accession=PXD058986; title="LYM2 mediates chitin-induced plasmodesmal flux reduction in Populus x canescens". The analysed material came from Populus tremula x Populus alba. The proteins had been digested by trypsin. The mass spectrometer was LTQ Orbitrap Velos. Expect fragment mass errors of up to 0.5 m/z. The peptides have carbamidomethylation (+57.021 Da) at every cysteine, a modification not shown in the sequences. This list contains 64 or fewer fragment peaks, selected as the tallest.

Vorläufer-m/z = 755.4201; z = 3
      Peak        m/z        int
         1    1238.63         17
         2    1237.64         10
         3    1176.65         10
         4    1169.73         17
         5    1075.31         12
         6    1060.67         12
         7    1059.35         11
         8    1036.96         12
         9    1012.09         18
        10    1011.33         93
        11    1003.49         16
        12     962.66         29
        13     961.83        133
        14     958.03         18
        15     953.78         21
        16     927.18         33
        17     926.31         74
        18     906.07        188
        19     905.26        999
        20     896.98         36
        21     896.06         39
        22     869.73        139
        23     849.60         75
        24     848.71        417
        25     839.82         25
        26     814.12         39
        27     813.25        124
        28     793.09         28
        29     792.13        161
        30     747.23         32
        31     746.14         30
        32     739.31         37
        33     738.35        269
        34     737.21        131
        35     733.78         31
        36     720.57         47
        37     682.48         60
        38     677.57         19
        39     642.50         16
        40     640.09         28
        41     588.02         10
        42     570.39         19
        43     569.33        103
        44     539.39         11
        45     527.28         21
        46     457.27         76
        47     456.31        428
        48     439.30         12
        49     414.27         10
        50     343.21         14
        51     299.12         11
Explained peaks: y4 (456.31) | y5 +L (569.33) | y6 +L (682.48) | y15²⁺ (813.25) | y16²⁺ +I (869.73) | y17²⁺ +I (926.31) | y18²⁺ +A (961.83) | y19²⁺ +V (1011.33) | b5 (527.28) | b7 +IP (737.21) | b15²⁺ (792.13) | b16²⁺ +L (848.71) | b17²⁺ +L (905.26) | b18²⁺ +P (953.78) | b17-H2O²⁺ (896.06) | y4 isotope (457.27) | y5 isotope (570.39)
Sequence: DQVAIIPFRGDAAEVLLPPSR [near certain, 99%]
Share of listed intensity explained: 72% | Bond coverage: 10 of 20 | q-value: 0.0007